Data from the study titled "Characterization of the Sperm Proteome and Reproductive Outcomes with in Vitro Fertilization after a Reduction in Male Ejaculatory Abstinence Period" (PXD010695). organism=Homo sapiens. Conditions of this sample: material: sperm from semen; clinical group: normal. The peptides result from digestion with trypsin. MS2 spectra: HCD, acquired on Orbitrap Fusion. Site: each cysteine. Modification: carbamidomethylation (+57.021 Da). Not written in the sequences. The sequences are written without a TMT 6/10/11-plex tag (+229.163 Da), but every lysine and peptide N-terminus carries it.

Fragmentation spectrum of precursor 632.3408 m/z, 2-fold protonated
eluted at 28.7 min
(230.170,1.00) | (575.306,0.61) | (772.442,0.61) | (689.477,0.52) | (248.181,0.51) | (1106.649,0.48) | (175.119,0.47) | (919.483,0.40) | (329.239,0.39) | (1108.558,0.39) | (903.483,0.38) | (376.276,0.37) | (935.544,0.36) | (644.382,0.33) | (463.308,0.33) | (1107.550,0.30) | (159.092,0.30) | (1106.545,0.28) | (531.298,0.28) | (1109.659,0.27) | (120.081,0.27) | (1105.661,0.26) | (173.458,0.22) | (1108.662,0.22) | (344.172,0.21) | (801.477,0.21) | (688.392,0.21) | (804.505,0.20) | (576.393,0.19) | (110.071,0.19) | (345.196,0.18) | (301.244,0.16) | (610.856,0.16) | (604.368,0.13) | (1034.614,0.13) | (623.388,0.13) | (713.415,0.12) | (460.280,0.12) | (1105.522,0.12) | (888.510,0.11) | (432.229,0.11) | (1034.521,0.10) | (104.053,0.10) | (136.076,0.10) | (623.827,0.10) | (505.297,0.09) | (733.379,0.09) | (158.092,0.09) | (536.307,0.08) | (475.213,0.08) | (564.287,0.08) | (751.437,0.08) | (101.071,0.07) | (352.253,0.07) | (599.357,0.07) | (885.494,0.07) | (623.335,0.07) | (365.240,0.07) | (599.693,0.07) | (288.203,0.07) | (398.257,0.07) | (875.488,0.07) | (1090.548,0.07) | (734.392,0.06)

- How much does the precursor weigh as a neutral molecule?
  Evaluating 2 × (m/z − 1.00728) gives 1262.667 Da.

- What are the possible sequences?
  #1 DSVLQMWR: 99%

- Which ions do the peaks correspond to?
  101.071 immonium Q | 104.053 immonium M | 158.092 y1-NH3 | 159.092 immonium W | 175.119 y1 | 230.170 cleaved tag | 344.172 y2-NH3 | 345.196 b1 | 432.229 b2 | 475.213 y3-NH3 | 531.298 b3 | 623.335 prec-H2O++ | 623.827 prec-NH3++ | 644.382 b4 | 733.379 y5 | 772.442 b5 | 875.488 a6 | 903.483 b6 | 919.483 y7

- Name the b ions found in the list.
  b1, b2, b3, b4, b5 and b6.

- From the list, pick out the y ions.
  y1, y5 and y7.

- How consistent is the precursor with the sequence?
  m/z calculated: 632.3395. Resulting error: +2.1 ppm.